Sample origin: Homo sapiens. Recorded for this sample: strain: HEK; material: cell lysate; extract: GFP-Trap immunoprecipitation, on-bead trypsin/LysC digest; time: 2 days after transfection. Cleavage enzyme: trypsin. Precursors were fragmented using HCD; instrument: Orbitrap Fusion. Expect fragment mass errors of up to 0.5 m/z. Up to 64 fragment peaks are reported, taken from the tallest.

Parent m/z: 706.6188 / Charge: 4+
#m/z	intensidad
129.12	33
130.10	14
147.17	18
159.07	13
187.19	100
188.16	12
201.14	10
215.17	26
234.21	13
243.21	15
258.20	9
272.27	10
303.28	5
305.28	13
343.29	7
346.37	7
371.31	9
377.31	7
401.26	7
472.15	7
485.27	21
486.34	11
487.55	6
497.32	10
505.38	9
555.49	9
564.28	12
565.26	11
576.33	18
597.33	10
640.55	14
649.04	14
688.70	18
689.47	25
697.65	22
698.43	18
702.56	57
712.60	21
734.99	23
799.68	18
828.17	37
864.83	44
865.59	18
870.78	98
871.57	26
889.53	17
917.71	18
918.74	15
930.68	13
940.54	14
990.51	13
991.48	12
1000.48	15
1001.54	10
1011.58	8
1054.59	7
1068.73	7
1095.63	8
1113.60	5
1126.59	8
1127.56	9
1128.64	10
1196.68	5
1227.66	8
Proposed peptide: TLQQEREDLNKLEVHTEALAAEASK
Certainty: confident, 99%
Modified residues: none | Molecular formula: C119H199N35O44 | Calculated monoisotopic mass: 2822.4410 Da | Precursor error: +1.8 ppm | Explained intensity: 52% | Precursor neutral mass: 2822.446 Da
Peak annotations:
147.17  y1 +K
234.21  y2 +S
305.28  y3 +A
505.38  y5 +AE
576.33  y6 +A
689.47  y7 +L
889.53  y9 +EA
990.51  y10 +T
1127.56  y11 +H
564.28  y11 2+
828.17  y22 3+
870.78  y23 3+ +Q
215.17  b2 +TL
343.29  b3 +Q
1000.48  b8
1113.60  b9 +L
1227.66  b10 +N
799.68  b13 2+ +KLE
917.71  b15 2+ +VH
712.60  b18 3+ +TEA
129.12  y1-H2O
1095.63  b9-H2O
187.19  a2
734.99  y14 2+ or b12 2+
1001.54  b8 M+1